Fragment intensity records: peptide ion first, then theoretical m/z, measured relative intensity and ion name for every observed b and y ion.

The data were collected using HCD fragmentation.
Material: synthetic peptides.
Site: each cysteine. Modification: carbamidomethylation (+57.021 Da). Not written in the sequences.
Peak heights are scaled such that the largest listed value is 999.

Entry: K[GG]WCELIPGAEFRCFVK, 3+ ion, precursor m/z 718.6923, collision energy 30
147.113 140 y1
246.181 30 y2
359.652 20 b4++
428.729 60 y6++
429.224 150 b2
553.280 20 y4
589.255 120 b3
605.805 999 y10++
662.348 130 y11++
718.890 160 y12++
783.411 110 y13++
831.382 280 b5
856.450 60 y6
863.426 490 y14++
881.414 20 b13++
944.466 190 b6
956.466 150 y15++
985.492 50 y7
1004.482 30 b15++
1056.530 30 y8
1113.551 80 y9
1210.604 759 y10
1323.688 30 y11

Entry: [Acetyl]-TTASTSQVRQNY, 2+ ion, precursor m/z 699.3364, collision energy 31
182.081 140 y1
245.113 180 b2
296.124 100 y2
316.150 799 b3
403.182 280 b4
424.183 60 y3
504.230 30 b5
580.284 939 y4
679.352 639 y5
807.411 390 y6
818.389 60 b8
894.443 799 y7
974.490 240 b9
995.490 669 y8
1082.522 999 y9
1102.549 130 b10
1153.560 150 y10
1216.592 30 b11
1254.607 30 y11

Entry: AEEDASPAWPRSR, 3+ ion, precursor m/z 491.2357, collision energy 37
175.119 150 y1
201.087 420 b2
258.156 30 y4++
262.151 50 y2
351.196 80 y5++
386.714 60 y6++
435.241 969 y7++
478.757 490 y8++
514.275 999 y9++
515.305 240 y4
571.789 450 y10++
636.310 559 y11++
700.831 40 y12++
701.384 90 y5
772.421 60 y6
869.474 140 y7
956.506 20 y8

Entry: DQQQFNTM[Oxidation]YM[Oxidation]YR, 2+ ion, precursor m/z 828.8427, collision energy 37
175.119 340 y1
244.093 999 b2
338.182 410 y2
372.151 360 b3
485.218 180 y3
500.210 110 b4
647.278 30 b5
648.281 250 y4
795.316 70 y5
896.364 90 y6
1010.407 140 y7

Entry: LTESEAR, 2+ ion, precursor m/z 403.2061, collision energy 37
175.119 999 y1
215.139 80 b2
246.156 699 y2
375.199 70 y3
462.231 519 y4
591.273 559 y5
692.321 519 y6

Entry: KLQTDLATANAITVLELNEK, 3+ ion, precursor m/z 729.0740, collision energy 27
147.113 50 y1
276.155 20 y2
370.245 20 b3
390.198 160 y3
422.742 20 y7++
436.248 40 b8++
471.293 30 b4
471.766 30 b9++
503.282 140 y4
528.788 220 b10++
529.808 30 y9++
564.306 649 b11++
586.320 50 b5
620.848 20 b12++
632.325 280 y5
671.372 150 b13++
699.404 90 b6
720.906 40 b14++
745.409 490 y6
770.441 200 b7
777.448 20 b15++
841.970 20 b16++
844.477 310 y7
871.488 150 b8
942.525 170 b9
945.525 999 y8
972.518 140 y18++
1056.568 100 b10
1058.609 310 y9
1127.605 370 b11
1129.646 60 y10
1240.690 50 b12
1243.689 60 y11
1440.806 20 b14

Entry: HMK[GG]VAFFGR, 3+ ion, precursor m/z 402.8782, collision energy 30
175.119 180 y1
190.108 20 y3++
232.140 270 y2
256.126 20 b3++
269.107 260 b2
305.660 40 b4++
341.179 20 b5++
379.209 979 y3
511.245 90 b3
526.277 999 y4
597.314 639 y5
610.313 90 b4
681.350 80 b5
696.383 100 y6
828.419 20 b6